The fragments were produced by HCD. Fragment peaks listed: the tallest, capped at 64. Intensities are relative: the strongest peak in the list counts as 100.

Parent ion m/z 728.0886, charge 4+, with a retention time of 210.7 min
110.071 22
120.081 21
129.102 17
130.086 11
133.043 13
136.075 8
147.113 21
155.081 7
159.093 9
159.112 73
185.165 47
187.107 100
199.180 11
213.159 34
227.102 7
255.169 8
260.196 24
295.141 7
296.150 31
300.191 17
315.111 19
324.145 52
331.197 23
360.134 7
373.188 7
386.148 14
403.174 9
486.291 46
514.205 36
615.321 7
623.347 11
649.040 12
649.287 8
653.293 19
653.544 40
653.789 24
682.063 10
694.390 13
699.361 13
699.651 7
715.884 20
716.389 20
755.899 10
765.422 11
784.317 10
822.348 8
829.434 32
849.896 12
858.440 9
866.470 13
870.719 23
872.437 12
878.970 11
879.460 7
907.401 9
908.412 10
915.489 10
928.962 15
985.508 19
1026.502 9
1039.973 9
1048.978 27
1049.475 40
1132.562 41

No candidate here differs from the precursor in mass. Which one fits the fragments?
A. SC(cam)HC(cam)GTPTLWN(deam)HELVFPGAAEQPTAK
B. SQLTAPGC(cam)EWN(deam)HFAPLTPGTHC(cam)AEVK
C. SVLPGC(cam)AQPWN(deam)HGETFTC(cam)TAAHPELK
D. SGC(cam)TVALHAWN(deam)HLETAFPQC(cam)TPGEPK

SVLPGC(cam)AQPWN(deam)HGETFTC(cam)TAAHPELK, choice C. Number of matched b and y ions: 2 for A, 1 for B, 16 for C and 2 for D.

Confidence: 95%
Peak labels: y1+ = 147.113, y2+ = 260.196, y4+ = 486.291, y5+ = 623.347, y6+ = 694.390, y7+ = 765.422, y8+ = 866.470, y9+ = 1026.502, y15++ = 849.896, y16++ = 907.401, y18++ = 1048.978, y18+++ = 699.651, y23+++ = 870.719, y23++++ = 653.293, y24+++ = 908.412, b2+ = 187.107, b3+ = 300.191, y1-H2O+ = 129.102, y1-NH3+ = 130.086, y18-H2O++ = 1039.973, a2+ = 159.112, int PGC(cam) = 315.111, int C(cam)AQ = 360.134, int PGC(cam)A = 386.148, int PGC(cam)AQ = 514.205, immonium H = 110.071, immonium F = 120.081, immonium C(cam) = 133.043, immonium W = 159.093, y23++++ 13C = 653.544, y23++++ 13C2 = 653.789, y18++ 13C = 1049.475